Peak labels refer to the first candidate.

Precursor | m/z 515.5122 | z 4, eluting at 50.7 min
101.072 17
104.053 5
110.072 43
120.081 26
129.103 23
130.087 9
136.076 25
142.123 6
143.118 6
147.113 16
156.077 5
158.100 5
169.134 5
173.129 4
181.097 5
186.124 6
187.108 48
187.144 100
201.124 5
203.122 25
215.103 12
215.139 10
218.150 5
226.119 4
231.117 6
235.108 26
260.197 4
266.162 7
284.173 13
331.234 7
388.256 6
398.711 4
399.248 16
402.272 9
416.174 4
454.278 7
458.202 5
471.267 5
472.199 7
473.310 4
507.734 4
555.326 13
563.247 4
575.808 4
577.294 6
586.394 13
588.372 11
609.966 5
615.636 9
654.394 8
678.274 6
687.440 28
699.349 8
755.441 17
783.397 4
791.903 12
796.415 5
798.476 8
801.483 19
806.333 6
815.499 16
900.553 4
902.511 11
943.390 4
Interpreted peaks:
m/z 147.113: y(1)
m/z 284.173: y(2)
m/z 454.278: y(4)
m/z 555.326: y(5)
m/z 654.394: y(6)
m/z 755.441: y(7)
m/z 902.511: y(8)
m/z 699.349: y(12)++
m/z 791.903: y(14)++
m/z 577.294: y(15)+++
m/z 615.636: y(16)+++
m/z 215.139: b(2)
m/z 129.103: y(1)-H2O
m/z 130.087: y(1)-NH3
m/z 266.162: y(2)-H2O
m/z 575.808: y(10)-NH3++
m/z 783.397: y(14)-NH3++
m/z 187.144: a(2)
m/z 173.129: internal TV-CO
m/z 186.124: internal GK
m/z 201.124: internal TV
m/z 101.072: immonium Q
m/z 110.072: immonium H
m/z 120.081: immonium F
Top candidate: TIDFGKDDQHFTVTGLHK
Assignment confidence: 99%
Elemental formula: C92H139N25O29
Monoisotopic mass: 2058.0171 Da
Error: +1.3 ppm
Share of listed intensity explained: 49%
Cleavages seen: 11 of 17
From protein: Receptor-type tyrosine-protein phosphatase F (PTPRF, P10586)
Taxon: Homo sapiens
Precursor neutral mass: 2058.020 Da

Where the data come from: The biological source of the sample is Homo sapiens. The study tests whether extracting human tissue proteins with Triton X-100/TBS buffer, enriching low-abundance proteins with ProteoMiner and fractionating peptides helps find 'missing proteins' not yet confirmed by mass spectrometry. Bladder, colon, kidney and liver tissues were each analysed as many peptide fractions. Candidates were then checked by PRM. Sample details: material: bladder tissue; method: LC-MS/MS, Q Exactive HF. Dissociation method: HCD.